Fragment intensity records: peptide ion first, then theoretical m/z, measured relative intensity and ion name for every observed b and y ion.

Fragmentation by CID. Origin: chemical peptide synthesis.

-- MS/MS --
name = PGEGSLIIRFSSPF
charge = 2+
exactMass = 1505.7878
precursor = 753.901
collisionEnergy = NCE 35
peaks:
263.1390 (49) [y(2)]
284.1241 (10) [b(3)]
341.1456 (16) [b(4)]
350.1711 (18) [y(3)]
427.2320 (2) [y(7)++]
428.1776 (5) [b(5)]
437.2031 (3) [y(4)]
462.2691 (6) [b(9)++]
483.7740 (7) [y(8)++]
535.8033 (6) [b(10)++]
540.3160 (4) [y(9)++]
541.2617 (11) [b(6)]
579.3193 (8) [b(11)++]
584.2715 (8) [y(5)]
612.3428 (5) [y(11)++]
622.8353 (19) [b(12)++]
654.3457 (37) [b(7)]
671.3617 (18) [b(13)++]
676.8641 (19) [y(12)++]
705.3748 (24) [y(13)++]
740.3726 (38) [y(6)]
767.4298 (18) [b(8)]
853.4567 (81) [y(7)]
923.5309 (39) [b(9)]
966.5407 (73) [y(8)]
1070.5994 (41) [b(10)]
1079.6248 (29) [y(9)]
1157.6313 (39) [b(11)]
1166.6569 (10) [y(10)]
1223.6783 (15) [y(11)]
1244.6633 (100) [b(12)]
1352.7208 (4) [y(12)]
1409.7423 (6) [y(13)]

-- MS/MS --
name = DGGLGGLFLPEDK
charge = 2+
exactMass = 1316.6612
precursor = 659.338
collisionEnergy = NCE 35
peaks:
230.0771 (5) [b(3)]
262.1397 (3) [y(2)]
343.1612 (6) [b(4)]
400.1827 (3) [b(5)]
457.2041 (2) [b(6)]
488.2351 (100) [y(4)]
544.8030 (2) [y(10)++]
570.2882 (15) [b(7)]
573.3137 (3) [y(11)++]
601.3192 (27) [y(5)]
717.3566 (15) [b(8)]
748.3876 (33) [y(6)]
830.4407 (68) [b(9)]
861.4716 (6) [y(7)]
918.4931 (12) [y(8)]
975.5146 (40) [y(9)]
1056.5360 (3) [b(11)]
1088.5986 (1) [y(10)]
1171.5630 (2) [b(12)]

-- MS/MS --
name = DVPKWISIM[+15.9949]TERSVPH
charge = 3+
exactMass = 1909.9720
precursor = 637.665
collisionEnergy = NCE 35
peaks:
253.1295 (29) [y(2)]
486.7320 (3) [y(8)++]
543.2740 (3) [y(9)++]
586.7900 (19) [y(10)++]
626.3297 (6) [b(5)]
643.3321 (13) [y(11)++]
736.8820 (100) [b(12)++]
739.4138 (6) [b(6)]
780.3979 (10) [b(13)++]
800.4193 (16) [y(13)++]
825.4213 (6) [y(7)]
826.4457 (6) [b(7)]
829.9322 (42) [b(14)++]
848.9456 (68) [y(14)++]
878.4586 (13) [b(15)++]

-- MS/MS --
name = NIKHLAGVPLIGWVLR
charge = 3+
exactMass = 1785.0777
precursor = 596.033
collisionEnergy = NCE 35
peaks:
247.1477 (2) [b(4)++]
288.2030 (2) [y(2)]
339.2083 (1) [b(6)++]
356.2292 (1) [b(3)]
367.7190 (1) [b(7)++]
372.2318 (2) [y(6)++]
387.2714 (3) [y(3)]
417.2532 (23) [b(8)++]
428.7738 (2) [y(7)++]
465.7796 (5) [b(9)++]
477.3002 (100) [y(8)++]
493.2881 (1) [b(4)]
522.3217 (14) [b(10)++]
526.8344 (2) [y(9)++]
555.3452 (3) [y(10)++]
573.3508 (9) [y(4)]
578.8637 (29) [b(11)++]
606.3722 (1) [b(5)]
607.3744 (6) [b(12)++]
630.3722 (29) [y(5)]
647.4057 (1) [y(12)++]
677.4093 (2) [b(6)]
700.4141 (4) [b(13)++]
715.9352 (2) [y(13)++]
734.4308 (2) [b(7)]
743.4563 (12) [y(6)]
749.9483 (4) [b(14)++]
779.9827 (7) [y(14)++]
806.4903 (4) [b(15)++]
833.4992 (34) [b(8)]
836.5247 (3) [y(15)++]
856.5403 (3) [y(7)]
930.5519 (1) [b(9)]
953.5931 (17) [y(8)]
1043.6360 (1) [b(10)]

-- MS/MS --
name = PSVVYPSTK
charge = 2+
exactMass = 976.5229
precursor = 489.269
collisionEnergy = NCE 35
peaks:
147.1128 (1) [y(1)]
185.0921 (25) [b(2)]
248.1605 (1) [y(2)]
284.1605 (29) [b(3)]
335.1925 (2) [y(3)]
383.2289 (28) [b(4)]
397.2263 (2) [y(7)++]
432.2453 (37) [y(4)]
546.2922 (14) [b(5)]
595.3086 (72) [y(5)]
643.3450 (1) [b(6)]
694.3770 (100) [y(6)]
730.3770 (1) [b(7)]
793.4454 (80) [y(7)]
831.4247 (4) [b(8)]
880.4775 (43) [y(8)]